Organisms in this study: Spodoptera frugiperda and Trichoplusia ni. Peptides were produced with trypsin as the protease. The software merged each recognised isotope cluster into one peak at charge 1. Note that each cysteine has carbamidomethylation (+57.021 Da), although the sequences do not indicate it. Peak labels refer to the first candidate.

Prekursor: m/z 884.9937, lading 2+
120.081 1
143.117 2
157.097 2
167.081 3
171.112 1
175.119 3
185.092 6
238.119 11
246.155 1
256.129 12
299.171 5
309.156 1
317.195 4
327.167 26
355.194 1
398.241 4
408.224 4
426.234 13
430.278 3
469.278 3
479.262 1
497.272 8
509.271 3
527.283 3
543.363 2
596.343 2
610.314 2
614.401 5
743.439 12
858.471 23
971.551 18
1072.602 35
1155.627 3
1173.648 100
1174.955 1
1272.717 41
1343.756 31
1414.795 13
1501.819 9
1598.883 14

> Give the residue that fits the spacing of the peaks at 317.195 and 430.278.
The difference is 113.083, which corresponds to leucine or isoleucine (L/I), residue mass 113.084.

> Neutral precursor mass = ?
1767.973 Da, found by subtracting 1.00728 from the m/z and multiplying the difference by 2.

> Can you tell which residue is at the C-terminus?
Arginine, written R.

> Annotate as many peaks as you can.
175.119: y1 +R
246.155: y2 +A
317.195: y3 +A
430.278: y4 +I
543.363: y5 +L
614.401: y6 +A
743.439: y7 +E
858.471: y8 +D
971.551: y9 +I
1072.602: y10 +T
1173.648: y11 +T
1272.717: y12 +V
1343.756: y13 +A
1414.795: y14 +A
1501.819: y15 +S
1598.883: y16 +P
171.112: b2 +VA
355.194: b4 +PS
426.234: b5 +A
497.272: b6 +A
596.343: b7 +V
1155.627: y11-H2O
408.224: b5-H2O
479.262: b6-H2O
143.117: a2
398.241: a5
469.278: a6
157.097: int(PS-CO)
167.081: int(PS-H2O)
185.092: int(PS)
238.119: int(APS-H2O)
256.129: int(APS)
327.167: int(APSA)
527.283: int(PSAAVT)

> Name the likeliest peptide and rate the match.
VAPSAAVTTIDEALIAAR
Assignment confidence: 0.99

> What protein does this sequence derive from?
Beta-galactosidase (LOC113504558, A0A7E5WQU6, Trichoplusia ni), residues 1219 to 1236 (not unique: other genes encoding it, 1).